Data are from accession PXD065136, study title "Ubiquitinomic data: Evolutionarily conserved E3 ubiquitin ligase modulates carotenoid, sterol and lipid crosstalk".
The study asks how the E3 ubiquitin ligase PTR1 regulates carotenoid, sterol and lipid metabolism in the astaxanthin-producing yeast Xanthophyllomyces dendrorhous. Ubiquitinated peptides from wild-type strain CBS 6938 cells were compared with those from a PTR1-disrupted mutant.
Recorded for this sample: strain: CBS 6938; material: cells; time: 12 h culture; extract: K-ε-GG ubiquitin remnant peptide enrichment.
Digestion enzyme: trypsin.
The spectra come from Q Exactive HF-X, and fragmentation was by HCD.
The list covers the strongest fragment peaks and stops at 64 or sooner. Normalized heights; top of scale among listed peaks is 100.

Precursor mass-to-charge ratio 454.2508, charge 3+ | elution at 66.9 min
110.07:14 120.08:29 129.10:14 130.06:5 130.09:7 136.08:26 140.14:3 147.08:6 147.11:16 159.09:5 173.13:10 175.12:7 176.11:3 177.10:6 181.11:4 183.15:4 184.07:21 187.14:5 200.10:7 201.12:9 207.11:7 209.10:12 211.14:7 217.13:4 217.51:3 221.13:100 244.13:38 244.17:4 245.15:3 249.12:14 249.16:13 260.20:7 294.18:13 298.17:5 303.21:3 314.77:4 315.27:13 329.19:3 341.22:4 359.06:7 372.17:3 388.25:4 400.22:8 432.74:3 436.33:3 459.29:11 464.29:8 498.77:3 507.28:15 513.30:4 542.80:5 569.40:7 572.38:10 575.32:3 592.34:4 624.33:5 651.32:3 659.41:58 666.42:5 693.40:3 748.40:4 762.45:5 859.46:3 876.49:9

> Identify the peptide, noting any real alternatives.
LYAHNGLQGIFK
Match probability: 99%

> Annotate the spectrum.
120.08 imm. F | 136.08 imm. Y | 147.11 y1 | 507.28 y9++ | 110.07 imm. H | 129.10 y1-H2O | 249.16 a2 | 294.18 y2 | 876.49 y8 | 464.29 y4 | 130.09 y1-NH3 | 762.45 y7 | 624.33 y11++ | 542.80 y10++ | 592.34 y5 | 372.17 internal YAH | 575.32 y5-NH3 | 498.77 y9-NH3++ | 859.46 y8-NH3

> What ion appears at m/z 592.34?
The ion at m/z 592.34 is y5, corresponding to the last 5 residues (QGIFK), charge 1+.